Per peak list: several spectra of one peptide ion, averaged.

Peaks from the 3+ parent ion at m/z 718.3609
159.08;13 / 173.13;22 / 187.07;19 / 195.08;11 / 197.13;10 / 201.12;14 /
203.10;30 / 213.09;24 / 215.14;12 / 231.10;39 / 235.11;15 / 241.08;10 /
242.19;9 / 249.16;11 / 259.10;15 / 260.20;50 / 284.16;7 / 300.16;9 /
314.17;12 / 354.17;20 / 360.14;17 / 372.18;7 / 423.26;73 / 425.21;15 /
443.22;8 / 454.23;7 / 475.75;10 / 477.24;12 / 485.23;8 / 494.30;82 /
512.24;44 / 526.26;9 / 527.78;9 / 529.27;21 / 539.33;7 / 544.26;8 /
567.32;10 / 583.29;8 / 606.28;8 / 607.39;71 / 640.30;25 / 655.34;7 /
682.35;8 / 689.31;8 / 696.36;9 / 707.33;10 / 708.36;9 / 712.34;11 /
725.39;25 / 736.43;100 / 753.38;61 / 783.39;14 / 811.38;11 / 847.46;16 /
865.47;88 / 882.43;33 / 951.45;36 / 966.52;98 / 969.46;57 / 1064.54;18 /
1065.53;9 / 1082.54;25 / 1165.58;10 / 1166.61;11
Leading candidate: ADLEM[+57.0215]QIESLTEELAYLK
Est. probability: 75%
Not ruled out: ADLEMQIE[+57.0215]SLTEELAYLK [15%]; ADLE[+57.0215]MQIESLTEELAYLK [5%]
Explained peaks for the leading candidate: 159.08 [a2] | 173.13 [internal SL-CO] | 187.07 [b2] | 197.13 [internal LT-H2O] | 201.12 [internal SL] | 203.10 [internal TE-CO] | 213.09 [internal TE-H2O] | 215.14 [internal LT] | 231.10 [internal TE] | 235.11 [internal AY] | 241.08 [internal EE-H2O] | 242.19 [y2-H2O] | 259.10 [internal EE] | 260.20 [y2] | 300.16 [b3] | 314.17 [internal ELA] | 354.17 [internal EEL-H2O] | 360.14 [internal TEE] | 372.18 [internal EEL] | 423.26 [y3] | 443.22 [internal EELA] | 477.24 [internal ELAY] | 494.30 [y4] | 607.39 [y5] | 736.43 [y6] | 847.46 [y7-H2O] | 865.47 [y7] | 966.52 [y8]

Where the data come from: Species of origin: Escherichia coli. Ion dissociation was performed by HCD.